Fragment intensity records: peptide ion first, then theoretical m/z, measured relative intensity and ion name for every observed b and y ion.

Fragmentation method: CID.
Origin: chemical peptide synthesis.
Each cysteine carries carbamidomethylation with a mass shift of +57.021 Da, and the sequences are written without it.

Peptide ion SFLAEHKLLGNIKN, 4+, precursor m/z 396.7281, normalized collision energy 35
131.081 1 y2++
133.061 1 y1+
187.624 1 y3++
235.108 6 b2+
244.645 1 y4++
261.156 1 y2+
271.813 1 b7+++
273.156 1 y5++
309.508 1 b8+++
329.698 1 y6++
343.169 1 b6++
346.214 1 y9+++
347.203 1 b9+++
348.192 1 b3+
366.210 1 b10+++
374.240 1 y3+
386.240 1 y7++
389.228 1 y10+++
407.216 1 b7++
412.907 6 y11+++
419.229 1 b4+
441.919 1 b12+++
450.287 1 y8++
450.602 100 y12+++
463.758 1 b8++
484.617 1 b13+++
488.283 1 y4+
499.624 9 y13+++
518.817 1 y9++
520.300 1 b9++
545.304 1 y5+
548.811 1 b10++
583.338 2 y10++
605.833 1 b11++
618.857 2 y11++
658.388 1 y6+
662.375 1 b12++
675.399 1 y12++
685.330 1 b6+
726.422 1 b13++
748.933 1 y13++
771.472 1 y7+
813.425 1 b7+
899.567 1 y8+

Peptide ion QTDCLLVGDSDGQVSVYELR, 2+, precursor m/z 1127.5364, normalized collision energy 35
345.140 1 b3+
417.246 4 y3+
505.171 1 b4+
580.309 15 y4+
583.296 1 y10++
618.255 2 b5+
626.812 1 y11++
679.377 7 y5+
684.326 2 y12++
712.836 1 y13++
731.339 5 b6+
762.370 1 y14++
766.409 31 y6+
818.912 1 y15++
830.408 11 b7+
865.478 13 y7+
875.455 1 y16++
887.429 1 b8+
955.470 1 y17++
993.536 3 y8+
1002.456 7 b9+
1050.558 15 y9+
1063.507 9 y19++
1089.488 2 b10+
1165.585 8 y10+
1204.515 4 b11+
1252.617 22 y11+
1261.536 1 b12+
1367.644 11 y12+
1389.595 4 b13+
1424.665 100 y13+
1488.663 10 b14+
1523.734 32 y14+
1575.696 2 b15+
1636.818 12 y15+
1674.764 6 b16+
1749.902 2 y16+
1837.827 3 b17+
1909.932 1 y17+
1966.870 1 b18+

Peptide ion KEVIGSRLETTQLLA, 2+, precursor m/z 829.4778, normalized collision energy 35
258.145 1 b2+
316.223 1 y3+
357.213 1 b3+
442.272 1 b8++
444.282 1 y4+
470.297 2 b4+
506.793 1 b9++
527.319 1 b5+
545.329 1 y5+
557.317 2 b10++
566.322 1 y10++
607.841 1 b11++
614.351 1 b6+
646.377 1 y6+
651.375 1 y12++
671.870 17 b12++
700.909 1 y13++
728.412 66 b13++
765.430 1 y14++
775.420 1 y7+
784.954 100 b14++
883.536 3 b8+
888.504 1 y8+
1012.579 8 b9+
1044.605 1 y9+
1113.626 3 b10+
1131.637 1 y10+
1188.658 5 y11+
1214.674 3 b11+
1301.742 2 y12+
1342.733 2 b12+
1400.811 2 y13+
1455.817 1 b13+
1529.853 1 y14+

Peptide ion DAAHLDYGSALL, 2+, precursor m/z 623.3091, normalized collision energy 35
187.071 1 b2+
245.186 4 y2+
258.108 1 b3+
312.143 1 b6++
316.223 1 y3+
395.167 1 b4+
403.255 1 y4+
422.185 1 b8++
460.277 2 y5+
465.701 1 b9++
501.220 26 b10++
508.251 2 b5+
530.277 1 y10++
557.762 100 b11++
565.796 1 y11++
623.278 1 b6+
623.340 1 y6+
738.367 1 y7+
786.342 4 b7+
843.363 1 b8+
851.451 1 y8+
930.395 4 b9+
988.510 1 y9+
1001.432 36 b10+
1059.547 1 y10+
1114.516 6 b11+

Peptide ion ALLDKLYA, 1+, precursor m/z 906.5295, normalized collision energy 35
253.118 1 y2+
298.213 2 b3+
366.202 1 y3+
413.239 9 b4+
494.297 5 y4+
541.334 20 b5+
609.324 5 y5+
654.419 95 b6+
722.408 4 y6+
817.482 100 b7+
835.492 1 y7+

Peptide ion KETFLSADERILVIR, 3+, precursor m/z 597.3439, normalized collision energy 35
175.119 1 y1+
180.100 1 b3++
194.139 1 y3++
258.145 1 b2+
288.203 1 y2+
307.223 1 y5++
310.176 1 b5++
359.193 1 b3+
385.274 8 y6++
387.271 1 y3+
389.211 1 b7++
449.795 100 y7++
500.355 1 y4+
506.261 1 b4+
507.309 2 y8++
511.245 1 b9++
542.827 1 y9++
586.343 6 y10++
589.296 1 b10++
613.440 2 y5+
619.345 1 b5+
642.885 5 y11++
645.838 1 b11++
702.380 1 b12++
706.377 1 b6+
716.420 6 y12++
751.914 1 b13++
766.943 28 y13++
769.541 1 y6+
777.414 1 b7+
808.456 2 b14++
831.465 34 y14++
892.441 22 b8+
898.583 1 y7+
1013.610 1 y8+
1021.484 1 b9+
1084.647 1 y9+
1171.679 1 y10+
1177.585 1 b10+
1431.832 1 y12+
1502.821 1 b13+

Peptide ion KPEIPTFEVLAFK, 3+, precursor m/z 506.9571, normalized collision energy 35
147.113 2 y1+
147.594 2 y2++
183.113 1 y3++
226.155 2 b2+
239.655 3 y4++
283.171 4 b5++
289.189 13 y5++
294.181 26 y2+
333.695 11 b6++
353.710 12 y6++
355.198 4 b3+
365.218 71 y3+
407.229 14 b7++
427.245 69 y7++
468.282 53 b4+
471.750 90 b8++
477.768 3 y8++
478.302 87 y4+
521.284 47 b9++
526.295 10 y9++
565.334 2 b5+
577.371 100 y5+
577.826 100 b10++
582.837 2 y10++
613.345 15 b11++
647.358 1 y11++
666.382 40 b6+
686.879 44 b12++
695.884 2 y12++
706.413 69 y6+
813.451 16 b7+
853.482 21 y7+
942.493 8 b8+
954.529 2 y8+
1041.562 2 b9+
1154.646 1 b10+
1164.666 1 y10+

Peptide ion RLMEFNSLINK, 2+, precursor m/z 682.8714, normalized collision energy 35
261.156 30 y2+
270.192 2 b2+
339.176 3 b5++
344.703 1 y6++
374.240 16 y3+
396.197 1 b6++
401.233 4 b3+
418.237 1 y7++
439.713 11 b7++
482.759 1 y8++
487.324 9 y4+
496.255 2 b8++
530.276 21 b4+
548.279 1 y9++
552.797 3 b9++
574.356 6 y5+
604.821 1 y10++
609.819 1 b10++
677.344 2 b5+
688.399 1 y6+
791.387 13 b6+
835.467 9 y7+
878.419 25 b7+
964.510 5 y8+
991.503 68 b8+
1095.550 2 y9+
1104.587 100 b9+
1208.634 3 y10+
1218.630 24 b10+

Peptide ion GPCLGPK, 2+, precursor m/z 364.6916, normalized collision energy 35
147.113 4 y1+
155.081 16 b2+
244.166 19 y2+
287.655 14 y5++
301.187 53 y3+
315.112 26 b3+
336.181 69 y6++
414.271 37 y4+
428.196 17 b4+
485.218 14 b5+
574.302 100 y5+
582.270 3 b6+
671.354 1 y6+

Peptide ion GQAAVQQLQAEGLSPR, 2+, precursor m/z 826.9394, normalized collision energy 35
257.124 3 b3+
272.172 27 y2+
328.162 7 b4+
359.204 90 y3+
427.230 18 b5+
429.227 1 y8++
472.288 11 y4+
529.309 83 y5+
555.289 11 b6+
613.828 4 y11++
658.352 54 y6+
663.362 6 y12++
683.347 19 b7+
698.881 7 y13++
729.389 70 y7+
734.399 11 y14++
796.431 43 b8+
798.429 15 y15++
857.448 71 y8+
924.490 38 b9+
970.532 50 y9+
995.527 29 b10+
1098.590 55 y10+
1124.569 53 b11+
1181.591 11 b12+
1226.649 83 y11+
1294.675 100 b13+
1325.717 24 y12+
1381.707 51 b14+
1396.754 9 y13+
1467.791 4 y14+
1478.760 1 b15+

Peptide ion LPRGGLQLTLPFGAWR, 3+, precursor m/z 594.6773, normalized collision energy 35
175.119 1 y1+
181.103 1 y2++
184.126 1 b3++
211.144 1 b2+
241.148 1 b5++
245.132 1 y4++
297.690 1 b6++
361.198 3 y2+
361.719 3 b7++
367.193 21 y6++
367.245 21 b3+
418.261 3 b8++
423.735 3 y7++
424.267 3 b4+
432.235 1 y3+
468.785 16 b9++
474.259 2 y8++
481.288 1 b5+
489.257 5 y4+
525.327 62 b10++
530.801 1 y9++
573.853 3 b11++
594.372 1 b6+
594.830 1 y10++
636.325 4 y5+
647.388 3 b12++
675.898 2 b13++
679.883 1 y12++
708.393 1 y13++
711.417 3 b14++
722.431 3 b7+
733.378 100 y6+
786.444 1 y14++
804.456 1 b15++
834.970 1 y15++
835.515 2 b8+
846.462 6 y7+
936.562 4 b9+
947.510 3 y8+
1049.647 8 b10+
1060.594 1 y9+

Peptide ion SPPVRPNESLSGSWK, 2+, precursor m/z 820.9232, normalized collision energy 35
282.145 4 b3+
333.192 35 y2+
374.709 1 b7++
381.213 6 b4+
420.224 9 y3+
439.230 2 b8++
447.222 1 y8++
477.246 38 y4+
482.746 2 b9++
537.314 35 b5+
539.288 10 b10++
564.278 61 y5+
582.804 8 b11++
611.315 12 b12++
630.820 11 y11++
634.367 1 b6+
654.831 12 b13++
677.362 17 y6+
680.354 1 y12++
728.881 89 y13++
747.870 22 b14++
748.410 25 b7+
764.394 54 y7+
777.407 54 y14++
877.453 59 b8+
893.436 8 y8+
964.485 32 b9+
1007.479 2 y9+
1077.569 100 b10+
1104.532 59 y10+
1164.601 53 b11+
1221.622 48 b12+
1260.633 19 y11+
1308.654 88 b13+
1359.702 24 y12+
1456.754 43 y13+
1494.734 62 b14+